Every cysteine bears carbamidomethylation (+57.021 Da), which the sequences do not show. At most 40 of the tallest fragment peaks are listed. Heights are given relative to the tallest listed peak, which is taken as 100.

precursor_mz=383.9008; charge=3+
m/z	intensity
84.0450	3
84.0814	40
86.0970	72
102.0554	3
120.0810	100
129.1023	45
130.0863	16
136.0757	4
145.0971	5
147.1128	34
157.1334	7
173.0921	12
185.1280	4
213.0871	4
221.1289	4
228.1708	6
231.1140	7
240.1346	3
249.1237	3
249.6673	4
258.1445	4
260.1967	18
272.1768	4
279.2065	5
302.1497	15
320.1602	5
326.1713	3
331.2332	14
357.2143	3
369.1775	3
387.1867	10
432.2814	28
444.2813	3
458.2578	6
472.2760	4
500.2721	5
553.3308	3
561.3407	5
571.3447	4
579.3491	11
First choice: VKETLFTAIK, probability 99%
PTMs: none | Theoretical neutral mass: 1148.6805 Da | Residues whose order the peaks leave open: V1-K2
Fragment ions:
m/z 147.1128: y1+
m/z 260.1967: y2+
m/z 331.2332: y3+
m/z 432.2814: y4+
m/z 579.3491: y5+
m/z 228.1708: b2+
m/z 357.2143: b3+
m/z 458.2578: b4+
m/z 571.3447: b5+
m/z 129.1023: y1-H2O+
m/z 130.0863: y1-NH3+
m/z 561.3407: y5-H2O+
m/z 553.3308: b5-H2O+
m/z 145.0971: int TA-CO
m/z 157.1334: int AI-CO
m/z 173.0921: int TA
m/z 185.1280: int AI
m/z 221.1289: int FT-CO
m/z 231.1140: int FT-H2O
m/z 240.1346: int KE-H2O
m/z 249.1237: int FT
m/z 258.1445: int KE
m/z 302.1497: int FTA-H2O
m/z 320.1602: int FTA
m/z 472.2760: int KETL
m/z 84.0450: immonium E-H2O
m/z 84.0814: immonium K-NH3
m/z 86.0970: immonium L/I
m/z 102.0554: immonium E
m/z 120.0810: immonium F

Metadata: Organism of origin: Glycine max. Soybean seeds were inoculated with the rhizobacteria Rhizobium sp. SL42, Hydrogenophaga sp. SL48, or both, with or without Bradyrhizobium japonicum, and grown under optimal or 150 mM NaCl conditions. Leaf proteomes were compared between inoculated and control plants to study growth promotion and salt stress responses. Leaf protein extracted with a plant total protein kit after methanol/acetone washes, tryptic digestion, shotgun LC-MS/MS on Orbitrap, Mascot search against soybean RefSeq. Conditions of this sample: material: leaf; setting: growth chamber, vermiculite; time: 28 days after planting. Proteins were cut into peptides with trypsin. Instrument for these spectra: Q Exactive HF.